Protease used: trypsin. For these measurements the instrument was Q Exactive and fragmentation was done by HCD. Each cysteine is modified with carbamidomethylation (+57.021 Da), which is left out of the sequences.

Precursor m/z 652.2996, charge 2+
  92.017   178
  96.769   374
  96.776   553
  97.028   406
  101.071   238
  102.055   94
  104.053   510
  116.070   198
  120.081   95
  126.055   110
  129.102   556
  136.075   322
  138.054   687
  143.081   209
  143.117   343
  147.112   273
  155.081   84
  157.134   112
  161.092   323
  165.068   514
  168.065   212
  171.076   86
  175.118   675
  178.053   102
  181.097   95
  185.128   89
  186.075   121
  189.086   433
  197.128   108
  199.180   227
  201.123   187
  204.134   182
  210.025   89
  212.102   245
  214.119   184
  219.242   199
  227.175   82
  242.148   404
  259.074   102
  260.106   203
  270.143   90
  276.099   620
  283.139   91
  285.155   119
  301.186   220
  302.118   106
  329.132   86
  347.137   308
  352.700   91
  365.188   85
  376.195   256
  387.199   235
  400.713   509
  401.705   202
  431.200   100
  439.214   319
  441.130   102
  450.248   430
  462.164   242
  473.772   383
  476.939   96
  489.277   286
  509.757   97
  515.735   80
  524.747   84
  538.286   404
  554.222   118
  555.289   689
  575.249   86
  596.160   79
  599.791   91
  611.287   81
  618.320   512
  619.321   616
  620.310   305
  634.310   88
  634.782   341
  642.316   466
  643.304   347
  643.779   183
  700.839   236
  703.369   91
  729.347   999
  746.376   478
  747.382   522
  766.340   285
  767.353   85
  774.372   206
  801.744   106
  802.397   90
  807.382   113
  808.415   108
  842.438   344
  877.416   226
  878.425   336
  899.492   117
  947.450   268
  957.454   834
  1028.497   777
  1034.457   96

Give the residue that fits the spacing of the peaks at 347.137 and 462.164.
The residue mass of aspartate (D) is 115.027, which matches the gap of 115.027.

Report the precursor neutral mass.
The neutral mass is 1302.585 Da, from (m/z − 1.00728) × 2.

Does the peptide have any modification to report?
Affirmative: oxidation on M1.

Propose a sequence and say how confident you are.
M[Oxidation]QADLSSPAPDR, 99%

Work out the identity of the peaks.
101.071  imm(Q)
104.053  imm(M)
175.118  y1
212.102  b2-CH4SO
259.074  b2-NH3
276.099  b2
283.139  b3-CH4SO
329.132  b3-H2O
347.137  b3
387.199  y3
462.164  b4
555.289  y5
575.249  b5
642.316  y6
643.304  precursor-H2O(2+)
643.779  precursor-NH3(2+)
729.347  y7
842.438  y8
957.454  y9
1028.497  y10

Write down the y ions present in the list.
y1, y3, y5, y6, y7, y8, y9 and y10.

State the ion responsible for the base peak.
At m/z 729.347 the ion is y7, which denotes the last 7 residues (SSPAPDR), charge 1+.